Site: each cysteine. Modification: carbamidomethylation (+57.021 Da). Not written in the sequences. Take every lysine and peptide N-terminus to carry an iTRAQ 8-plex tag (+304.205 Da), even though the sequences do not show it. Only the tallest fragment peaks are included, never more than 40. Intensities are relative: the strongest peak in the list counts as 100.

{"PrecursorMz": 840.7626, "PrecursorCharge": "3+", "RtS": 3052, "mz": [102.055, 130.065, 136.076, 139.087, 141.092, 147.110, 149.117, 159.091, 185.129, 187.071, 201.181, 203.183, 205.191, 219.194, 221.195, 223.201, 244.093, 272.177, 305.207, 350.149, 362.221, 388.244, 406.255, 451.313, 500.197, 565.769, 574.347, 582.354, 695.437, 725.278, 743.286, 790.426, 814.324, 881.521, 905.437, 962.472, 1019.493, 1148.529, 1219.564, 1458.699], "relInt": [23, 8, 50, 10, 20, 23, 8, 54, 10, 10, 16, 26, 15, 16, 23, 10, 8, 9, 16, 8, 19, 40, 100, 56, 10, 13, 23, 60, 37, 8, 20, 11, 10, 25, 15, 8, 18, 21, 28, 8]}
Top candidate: TPASEDGGEALGSYWLMK
Match confidence: confident
Modified residues: only the fixed ones | Error: -6.7 ppm | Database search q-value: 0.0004 | Observed mass: 2519.266 Da
Peak identities:
406.255  b1
582.354  y2
451.313  y1
159.091  immonium W
136.076  immonium Y
695.437  y3
1219.564  b10
881.521  y4
102.055  immonium E
574.347  b3
1148.529  b9
1019.493  b8
905.437  b6
790.426  b5
187.071  internal GE
185.129  internal AL
500.197  internal PASED
962.472  b7
350.149  internal YW
244.093  internal GGE
1458.699  b13-H2O

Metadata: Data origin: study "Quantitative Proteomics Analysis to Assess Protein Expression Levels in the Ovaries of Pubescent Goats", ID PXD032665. The biological material was derived from Capra hircus. Sample conditions: strain: Anhui white goat; material: ovary; itraq mix: prepubertal and pubertal ovaries. Digest: trypsin. Spectrometer: Q Exactive HF.